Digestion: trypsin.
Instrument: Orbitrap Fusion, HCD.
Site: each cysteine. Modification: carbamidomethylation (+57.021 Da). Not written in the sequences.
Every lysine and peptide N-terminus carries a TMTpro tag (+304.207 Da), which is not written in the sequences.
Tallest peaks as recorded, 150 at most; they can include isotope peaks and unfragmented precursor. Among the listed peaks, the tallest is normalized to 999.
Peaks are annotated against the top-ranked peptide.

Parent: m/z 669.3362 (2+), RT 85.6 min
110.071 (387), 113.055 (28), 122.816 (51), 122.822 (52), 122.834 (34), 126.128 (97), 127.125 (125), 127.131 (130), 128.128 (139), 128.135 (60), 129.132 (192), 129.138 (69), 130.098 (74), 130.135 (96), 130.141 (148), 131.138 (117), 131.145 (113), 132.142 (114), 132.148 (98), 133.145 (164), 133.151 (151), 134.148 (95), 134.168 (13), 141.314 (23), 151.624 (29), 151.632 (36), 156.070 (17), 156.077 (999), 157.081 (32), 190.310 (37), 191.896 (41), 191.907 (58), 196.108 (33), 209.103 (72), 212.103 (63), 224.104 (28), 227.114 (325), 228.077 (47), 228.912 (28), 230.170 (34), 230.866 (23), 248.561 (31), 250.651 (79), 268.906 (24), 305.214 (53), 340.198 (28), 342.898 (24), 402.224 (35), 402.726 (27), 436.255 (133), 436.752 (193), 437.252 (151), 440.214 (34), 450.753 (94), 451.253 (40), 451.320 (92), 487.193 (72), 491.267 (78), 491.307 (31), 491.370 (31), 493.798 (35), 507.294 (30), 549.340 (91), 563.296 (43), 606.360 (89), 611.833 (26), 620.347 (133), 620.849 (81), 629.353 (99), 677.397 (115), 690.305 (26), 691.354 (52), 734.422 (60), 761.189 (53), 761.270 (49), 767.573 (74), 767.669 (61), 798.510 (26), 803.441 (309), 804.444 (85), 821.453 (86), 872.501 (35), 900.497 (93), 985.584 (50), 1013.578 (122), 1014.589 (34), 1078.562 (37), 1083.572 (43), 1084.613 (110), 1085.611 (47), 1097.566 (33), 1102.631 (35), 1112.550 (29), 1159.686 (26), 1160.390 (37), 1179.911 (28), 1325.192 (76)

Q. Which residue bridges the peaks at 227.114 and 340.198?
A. It works out to 113.084, which fits leucine or isoleucine (L/I) (residue mass 113.084).

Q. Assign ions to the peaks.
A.
- y1 +H, 156.077
- y2 +A, 227.114
- y3 +L, 340.198
- b1 +M, 436.255
- b2 +L, 549.340
- b3 +G, 606.360
- b4 +A, 677.397
- b5 +G, 734.422
- y2-H2O, 209.103
- y6-H3PO4, 563.296
- y8-H3PO4, 691.354
- b6-H3PO4, 803.441
- b7-H3PO4, 900.497
- b8-H3PO4, 1013.578
- b9-H3PO4, 1084.613
- p-H3PO4 2+, 620.347
- imm H, 110.071
- whole tag, 305.214
- reporter ion, 126.128
- reporter ion, 127.125
- reporter ion, 127.131
- reporter ion, 128.128
- reporter ion, 128.135
- reporter ion, 129.132
- reporter ion, 129.138
- reporter ion, 130.135
- reporter ion, 130.141
- reporter ion, 131.138
- reporter ion, 131.145
- reporter ion, 132.142
- reporter ion, 132.148
- reporter ion, 133.145
- reporter ion, 133.151
- reporter ion, 134.148
- y1 isotope, 157.081
- p-H3PO4 2+ isotope, 620.849
- b6-H3PO4 isotope, 804.444
- b8-H3PO4 isotope, 1014.589
- b9-H3PO4 isotope, 1085.611

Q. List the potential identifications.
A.
#1 MLGAGS[Phospho]PLAH (almost certain, 99%)